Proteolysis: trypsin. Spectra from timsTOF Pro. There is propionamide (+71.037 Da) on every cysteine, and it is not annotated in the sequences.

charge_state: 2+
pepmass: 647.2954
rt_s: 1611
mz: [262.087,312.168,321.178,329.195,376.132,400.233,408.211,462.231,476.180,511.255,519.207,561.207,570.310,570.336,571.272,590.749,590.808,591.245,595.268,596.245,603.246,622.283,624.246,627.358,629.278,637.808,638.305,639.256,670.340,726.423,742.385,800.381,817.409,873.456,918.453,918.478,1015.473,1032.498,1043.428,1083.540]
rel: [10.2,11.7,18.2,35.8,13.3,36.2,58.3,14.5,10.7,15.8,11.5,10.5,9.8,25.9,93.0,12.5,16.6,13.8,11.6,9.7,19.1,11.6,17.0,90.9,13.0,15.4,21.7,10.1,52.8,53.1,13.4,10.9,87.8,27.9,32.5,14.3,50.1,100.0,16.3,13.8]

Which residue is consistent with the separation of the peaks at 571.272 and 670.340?
A difference of 99.068 is observed; it matches valine (V), residue mass 99.068.

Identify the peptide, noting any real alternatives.
#1 SCNTFVYSSSK, probability 0.99

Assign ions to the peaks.
321.178 = y3 +SSK, 408.211 = y4 +S, 571.272 = y5 +Y, 670.340 = y6 +V, 817.409 = y7 +F, 918.453 = y8 +T, 1032.498 = y9 +N, 262.087 = b2 +SC, 376.132 = b3 +N, 624.246 = b5 +TF, 800.381 = y7-NH3, 1015.473 = y9-NH3, 595.268 = y10-NH3++, 1043.428 = b9-NH3, 511.255 = internal-TFVY